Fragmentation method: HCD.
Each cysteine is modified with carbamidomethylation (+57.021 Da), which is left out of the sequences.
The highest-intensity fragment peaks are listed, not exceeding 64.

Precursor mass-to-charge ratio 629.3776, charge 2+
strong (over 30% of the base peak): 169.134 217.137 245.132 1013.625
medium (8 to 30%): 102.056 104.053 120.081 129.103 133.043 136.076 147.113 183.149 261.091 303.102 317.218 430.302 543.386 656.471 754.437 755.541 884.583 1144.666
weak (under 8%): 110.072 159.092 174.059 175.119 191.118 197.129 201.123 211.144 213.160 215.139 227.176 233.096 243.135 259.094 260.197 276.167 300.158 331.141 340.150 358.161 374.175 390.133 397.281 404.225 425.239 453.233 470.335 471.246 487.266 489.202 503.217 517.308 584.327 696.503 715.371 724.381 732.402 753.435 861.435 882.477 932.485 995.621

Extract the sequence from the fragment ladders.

From precursor m/z 629.3776 and charge 2+, the neutral mass comes to 1256.741 Da.

From a start of water plus a proton (19.018), the y ions read from the C-terminal end:
y1 147.113: +128.095 = K
y2 260.197: +113.084 = L/I
y3 317.218: +57.021 = G
y4 430.302: +113.084 = L/I
y5 543.386: +113.084 = L/I
y6 656.471: +113.085 = L/I
y7 755.541: +99.070 = V
y8 884.583: +129.042 = E
y9 1013.625: +129.042 = E
y10 1144.666: +131.041 = M
Last y -> MH+ (whole peptide): 113.08 = L/I

b-ion series, N-terminus onward, starting at 1.007 (a proton):
b2 245.132: +244.125 = a mass that would fit F + P, or L/I + M
b3 374.175: +129.043 = E
b4 503.217: +129.042 = E
b6 715.371: +212.154 = a mass that would fit L/I + V

The match is LMEEVLLLGLK (calculated mass 1256.741 Da). The steps do not tell L from I, so the letters chosen there are not shown by the ladders.

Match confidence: 0.99
Marked peaks: 102.06 (immonium E), 104.05 (immonium M), 129.10 (y1-18), 147.11 (y1), 213.16 (VL internal), 217.14 (a2), 227.18 (LL internal), 233.10 (ME-28 internal), 245.13 (b2), 259.09 (EE internal), 260.20 (y2), 261.09 (ME internal), 317.22 (y3), 340.15 (EEV-18 internal), 358.16 (EEV internal), 374.18 (b3), 390.13 (MEE internal), 397.28 (LLLG internal), 430.30 (y4), 471.25 (EEVL internal), 489.20 (MEEV internal), 503.22 (b4), 543.39 (y5), 656.47 (y6), 715.37 (b6), 755.54 (y7), 884.58 (y8), 995.62 (y9-18), 1013.63 (y9), 1144.67 (y10)